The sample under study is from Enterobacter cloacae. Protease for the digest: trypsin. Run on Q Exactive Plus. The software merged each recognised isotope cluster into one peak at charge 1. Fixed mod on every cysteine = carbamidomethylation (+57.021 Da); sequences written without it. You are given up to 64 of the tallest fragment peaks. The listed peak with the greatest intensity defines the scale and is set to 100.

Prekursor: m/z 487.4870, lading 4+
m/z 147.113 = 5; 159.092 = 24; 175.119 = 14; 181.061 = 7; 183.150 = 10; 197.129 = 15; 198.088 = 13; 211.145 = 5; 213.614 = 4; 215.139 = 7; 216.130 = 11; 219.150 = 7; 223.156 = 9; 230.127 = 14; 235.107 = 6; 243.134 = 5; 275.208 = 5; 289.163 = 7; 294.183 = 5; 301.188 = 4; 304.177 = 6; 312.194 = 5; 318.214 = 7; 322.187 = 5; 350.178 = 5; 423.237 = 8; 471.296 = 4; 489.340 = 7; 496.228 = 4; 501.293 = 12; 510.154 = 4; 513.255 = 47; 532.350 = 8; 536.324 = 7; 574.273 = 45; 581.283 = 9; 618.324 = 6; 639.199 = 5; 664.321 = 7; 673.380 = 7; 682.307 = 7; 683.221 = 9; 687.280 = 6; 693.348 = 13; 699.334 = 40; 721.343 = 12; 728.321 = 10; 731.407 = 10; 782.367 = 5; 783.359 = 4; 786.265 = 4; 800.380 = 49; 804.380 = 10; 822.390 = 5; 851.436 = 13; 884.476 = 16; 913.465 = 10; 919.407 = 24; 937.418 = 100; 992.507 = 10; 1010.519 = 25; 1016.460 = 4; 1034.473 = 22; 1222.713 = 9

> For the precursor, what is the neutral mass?
1945.919 Da, obtained as 4 × (m/z − 1.00728).

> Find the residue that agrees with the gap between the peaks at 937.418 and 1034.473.
The gap amounts to 97.055; the matching residue is proline (P) at residue mass 97.053.

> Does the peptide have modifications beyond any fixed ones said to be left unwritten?
No, none.

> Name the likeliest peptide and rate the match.
HIAHDFTDPLTWSHNR
Probability correct: 0.99
Could also be: -

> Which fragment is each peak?
mz,ion
175.119,y1 +R
289.163,y2 +N
213.614,y3++ +H
513.255,y4 +S
699.334,y5 +W
800.380,y6 +T
913.465,y7 +L
1010.519,y8 +P
322.187,b3 +HIA
230.127,b4++ +H
574.273,b5 +D
721.343,b6 +F
822.390,b7 +T
937.418,b8 +D
1034.473,b9 +P
496.228,y4-NH3
682.307,y5-NH3
782.367,y6-H2O
783.359,y6-NH3
992.507,y8-H2O
304.177,b3-H2O
804.380,b7-H2O
919.407,b8-H2O
1016.460,b9-H2O
223.156,a2
693.348,a6
183.150,internal PL-CO
197.129,internal LT-H2O
211.145,internal PL
215.139,internal LT
294.183,internal PLT-H2O
312.194,internal PLT
159.092,immonium W

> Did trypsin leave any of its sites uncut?
No missed sites.

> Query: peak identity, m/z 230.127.
m/z 230.127 is labelled b4++, which refers to the first 4 residues (HIAH), charge 2+.